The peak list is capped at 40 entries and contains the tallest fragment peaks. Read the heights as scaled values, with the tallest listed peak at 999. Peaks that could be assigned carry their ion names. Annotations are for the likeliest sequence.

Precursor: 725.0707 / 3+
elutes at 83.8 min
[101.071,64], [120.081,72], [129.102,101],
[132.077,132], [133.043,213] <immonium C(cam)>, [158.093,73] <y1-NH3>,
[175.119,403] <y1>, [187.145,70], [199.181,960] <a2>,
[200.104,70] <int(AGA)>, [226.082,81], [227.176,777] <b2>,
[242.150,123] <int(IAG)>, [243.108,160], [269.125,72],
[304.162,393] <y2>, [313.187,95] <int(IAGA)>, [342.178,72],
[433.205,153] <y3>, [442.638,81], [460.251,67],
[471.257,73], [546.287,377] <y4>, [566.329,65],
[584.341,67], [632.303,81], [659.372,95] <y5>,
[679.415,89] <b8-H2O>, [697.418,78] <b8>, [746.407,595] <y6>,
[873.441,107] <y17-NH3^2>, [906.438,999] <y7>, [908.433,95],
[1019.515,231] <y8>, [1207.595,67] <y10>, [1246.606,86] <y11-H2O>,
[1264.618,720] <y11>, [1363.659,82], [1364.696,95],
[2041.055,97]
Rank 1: IIIAGATGLVGSTIC[Carbamidomethyl]SILEER - 99%
Formula: C94H165N25O31S
Precursor error: +3.6 ppm
Explained intensity: 80%
Cleavages seen: 12 of 20
Protein match: Aspartate-semialdehyde dehydrogenase (asd, A0AAE6M775)
Protein positions: 4-24
Precursor neutral mass: 2172.190 Da
Residues whose order the peaks leave open: I3-G8, L9-V10, S12-T13

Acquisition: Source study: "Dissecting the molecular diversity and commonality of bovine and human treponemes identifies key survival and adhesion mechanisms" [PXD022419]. Sample details: material: cell pellet. Cleaved with trypsin. Instrument | Q Exactive.